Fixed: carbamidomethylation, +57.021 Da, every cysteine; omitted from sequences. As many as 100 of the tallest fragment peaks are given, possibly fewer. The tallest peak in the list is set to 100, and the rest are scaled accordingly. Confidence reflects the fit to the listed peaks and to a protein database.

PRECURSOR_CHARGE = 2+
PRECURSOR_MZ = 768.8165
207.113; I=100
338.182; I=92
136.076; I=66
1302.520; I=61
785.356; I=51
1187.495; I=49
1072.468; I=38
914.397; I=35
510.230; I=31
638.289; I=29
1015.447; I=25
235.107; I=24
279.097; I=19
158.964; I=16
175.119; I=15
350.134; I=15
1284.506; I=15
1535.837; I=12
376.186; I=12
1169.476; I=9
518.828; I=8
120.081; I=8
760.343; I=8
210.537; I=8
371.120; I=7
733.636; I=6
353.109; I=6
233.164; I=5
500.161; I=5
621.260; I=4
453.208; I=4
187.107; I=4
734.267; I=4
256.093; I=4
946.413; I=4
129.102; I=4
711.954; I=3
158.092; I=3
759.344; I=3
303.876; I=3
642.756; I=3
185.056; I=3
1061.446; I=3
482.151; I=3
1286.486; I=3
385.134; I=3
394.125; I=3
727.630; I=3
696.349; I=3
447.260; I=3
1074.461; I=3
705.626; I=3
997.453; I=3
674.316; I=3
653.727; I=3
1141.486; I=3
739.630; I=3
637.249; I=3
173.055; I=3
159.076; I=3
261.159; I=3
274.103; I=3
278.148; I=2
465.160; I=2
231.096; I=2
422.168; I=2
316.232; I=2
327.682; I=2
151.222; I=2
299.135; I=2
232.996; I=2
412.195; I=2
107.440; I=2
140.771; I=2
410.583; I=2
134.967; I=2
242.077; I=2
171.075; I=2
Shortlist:
  AYDN(deam)GTEFQGDYR, secure, 99%
Modifications: deamidation on N4; Molecular formula: C66H89N17O26; Calculated mass: 1535.6165 Da; Share of listed intensity explained: 79%; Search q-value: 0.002; Protein's organism: Nitrososphaera viennensis
Annotation:
m/z 175.119: y1+
m/z 338.182: y2+
m/z 453.208: y3+
m/z 510.230: y4+
m/z 638.289: y5+
m/z 785.356: y6+
m/z 914.397: y7+
m/z 1015.447: y8+
m/z 1072.468: y9+
m/z 1187.495: y10+
m/z 1302.520: y11+
m/z 235.107: b2+
m/z 350.134: b3+
m/z 465.160: b4+
m/z 158.092: y1-NH3+
m/z 621.260: y5-NH3+
m/z 1169.476: y10-H2O+
m/z 1284.506: y11-H2O+
m/z 642.756: y11-H2O++
m/z 734.267: b7-H2O+
m/z 207.113: a2+
m/z 159.076: internal-GT
m/z 173.055: internal-N(deam)G
m/z 231.096: internal-TE
m/z 256.093: internal-N(deam)GT-H2O
m/z 274.103: internal-N(deam)GT
m/z 279.097: internal-YD
m/z 394.125: internal-YDN(deam)
m/z 120.081: immonium F
m/z 136.076: immonium Y

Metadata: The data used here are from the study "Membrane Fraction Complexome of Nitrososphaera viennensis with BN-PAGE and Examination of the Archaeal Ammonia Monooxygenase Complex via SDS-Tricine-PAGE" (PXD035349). The material is from Nitrososphaera viennensis EN76. Experimental condition: strain: EN76; material: membrane fraction; medium: freshwater medium with ammonium chloride and pyruvate; setting: continuous bioreactor culture; extract: n-dodecyl-beta-D-maltoside solubilised membrane proteins, gel bands. Cleavage enzyme: trypsin. The experiment used Q Exactive HF as its mass spectrometer. Where isotope peaks gave a fragment's charge, it was converted to its singly charged m/z.